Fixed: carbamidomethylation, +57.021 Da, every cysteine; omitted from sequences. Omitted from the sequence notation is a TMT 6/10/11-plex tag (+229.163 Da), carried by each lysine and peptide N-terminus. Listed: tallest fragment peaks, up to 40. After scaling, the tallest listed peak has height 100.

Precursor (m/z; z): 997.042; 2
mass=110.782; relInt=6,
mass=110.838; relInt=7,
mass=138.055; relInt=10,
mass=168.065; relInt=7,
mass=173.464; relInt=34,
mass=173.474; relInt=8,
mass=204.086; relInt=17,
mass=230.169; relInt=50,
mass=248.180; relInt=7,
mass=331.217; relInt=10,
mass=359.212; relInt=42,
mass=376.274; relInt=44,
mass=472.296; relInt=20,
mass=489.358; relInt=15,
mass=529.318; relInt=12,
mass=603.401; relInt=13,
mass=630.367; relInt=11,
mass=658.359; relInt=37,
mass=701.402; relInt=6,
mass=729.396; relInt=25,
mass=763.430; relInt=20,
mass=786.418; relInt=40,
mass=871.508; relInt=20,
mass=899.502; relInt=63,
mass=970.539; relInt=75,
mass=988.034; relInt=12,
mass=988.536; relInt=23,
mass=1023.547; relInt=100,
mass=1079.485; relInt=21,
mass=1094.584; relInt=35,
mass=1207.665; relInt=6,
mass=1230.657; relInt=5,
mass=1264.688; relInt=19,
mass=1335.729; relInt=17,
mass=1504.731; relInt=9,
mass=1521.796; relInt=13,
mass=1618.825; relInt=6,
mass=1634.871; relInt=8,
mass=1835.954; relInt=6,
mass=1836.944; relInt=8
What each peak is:
m/z 230.169: intact tag
m/z 331.217: a1
m/z 359.212: b1
m/z 376.274: y1
m/z 472.296: b2
m/z 489.358: y2
m/z 529.318: b3
m/z 603.401: y3
m/z 630.367: a4
m/z 658.359: b4
m/z 701.402: a5
m/z 729.396: b5
m/z 763.430: y4
m/z 786.418: b6
m/z 871.508: a7
m/z 899.502: b7
m/z 970.539: b8
m/z 988.034: precursor-H2O++
m/z 988.536: precursor-NH3++
m/z 1023.547: y6
m/z 1094.584: y7
m/z 1207.665: y8
m/z 1230.657: b10
m/z 1264.688: y9
m/z 1335.729: y10
m/z 1504.731: b12
m/z 1521.796: y12
m/z 1634.871: y13
Suggested sequence: ELGEAGLAPYCNIK
Estimated confidence: 99%
Molecular formula: C83[13C]8H147N19[15N]2O26S
Calculated monoisotopic mass: 1992.0756 Da
Share of listed intensity explained: 85%
Cleavages seen: 12 of 13
Source protein: aldehyde dehydrogenase (NAD(+)) (CTHT_0024230, G0S5B6)
Residues: 476-489
Measured neutral mass: 1992.069 Da
Order not shown by the fragments: P9-Y10

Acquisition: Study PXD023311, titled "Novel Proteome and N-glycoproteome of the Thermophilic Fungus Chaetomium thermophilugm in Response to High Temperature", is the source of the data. The origin of the sample is Thermochaetoides thermophila. Recorded for this sample: strain: CGMCC 3.17990; material: mycelium; medium: CCM medium; time: 3 days growth; temperature: 30, 50 and 55 °C mixed in one TMT set; fraction: 2. The proteins were cleaved with trypsin. The peptide ions were fragmented by HCD; the mass spectrometer was Q Exactive Plus.